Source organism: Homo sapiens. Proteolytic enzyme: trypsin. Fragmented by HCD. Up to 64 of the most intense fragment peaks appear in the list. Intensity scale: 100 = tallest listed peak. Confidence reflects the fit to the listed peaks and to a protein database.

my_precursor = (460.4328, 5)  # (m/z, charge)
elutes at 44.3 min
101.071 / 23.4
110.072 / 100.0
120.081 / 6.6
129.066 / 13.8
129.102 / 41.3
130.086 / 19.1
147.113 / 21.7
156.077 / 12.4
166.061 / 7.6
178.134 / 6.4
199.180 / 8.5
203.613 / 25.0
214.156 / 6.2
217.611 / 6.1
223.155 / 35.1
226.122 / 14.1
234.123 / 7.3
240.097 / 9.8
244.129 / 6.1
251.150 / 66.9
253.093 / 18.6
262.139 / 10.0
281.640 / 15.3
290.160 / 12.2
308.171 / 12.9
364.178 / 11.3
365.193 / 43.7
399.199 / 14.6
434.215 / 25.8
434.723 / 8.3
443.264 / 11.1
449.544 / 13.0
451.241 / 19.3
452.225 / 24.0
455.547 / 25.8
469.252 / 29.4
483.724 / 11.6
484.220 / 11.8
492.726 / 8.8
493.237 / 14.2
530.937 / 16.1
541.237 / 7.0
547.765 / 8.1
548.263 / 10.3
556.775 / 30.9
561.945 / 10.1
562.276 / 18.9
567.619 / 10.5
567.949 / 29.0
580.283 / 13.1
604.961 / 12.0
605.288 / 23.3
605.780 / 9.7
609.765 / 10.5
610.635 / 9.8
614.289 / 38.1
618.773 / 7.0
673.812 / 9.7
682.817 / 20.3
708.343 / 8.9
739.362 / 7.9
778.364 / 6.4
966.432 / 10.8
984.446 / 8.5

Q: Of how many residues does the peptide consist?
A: A total of 20 residues.

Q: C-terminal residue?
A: Lysine, written K.

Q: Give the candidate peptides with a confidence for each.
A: {"HLGGSQQLLHN[Deamidated]KQEGRDHDK": "99%"}

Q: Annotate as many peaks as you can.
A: imm Q (101.071) | imm H (110.072) | y(1)-18 (129.102) | y(1)-17 (130.086) | y(1) (147.113) | b(5)-18^2 (217.611) | a(2) (223.155) | y(2)-18 (244.129) | b(2) (251.150) | HN[Deamidated] internal (253.093) | y(2) (262.139) | b(6)-18^2 (281.640) | b(3)-18 (290.160) | b(3) (308.171) | y(6)^2 (364.178) | b(4) (365.193) | y(3) (399.199) | b(5)-18 (434.215) | b(5) (452.225) | y(11)^3 (455.547) | y(8)-18^2 (483.724) | y(8)^2 (492.726) | y(12)^3 (493.237) | y(13)^3 (530.937) | y(9)-18^2 (547.765) | y(9)-17^2 (548.263) | y(9)^2 (556.775) | b(6)-18 (562.276) | b(6) (580.283) | y(10)-18^2 (605.288) | y(10)-17^2 (605.780) | y(10)^2 (614.289) | y(11)-18^2 (673.812) | y(11)^2 (682.817) | b(7) (708.343) | y(12)^2 (739.362) | y(8)-18 (966.432) | y(8) (984.446)

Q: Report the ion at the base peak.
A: The ion at m/z 110.072 is imm H, corresponding to the immonium ion of histidine.

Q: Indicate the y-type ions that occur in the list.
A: y1, y2, y3, y6, y8, y9, y10, y11, y12 and y13.

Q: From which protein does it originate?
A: Semenogelin-1 (SEMG1, P04279), residues 99 to 118.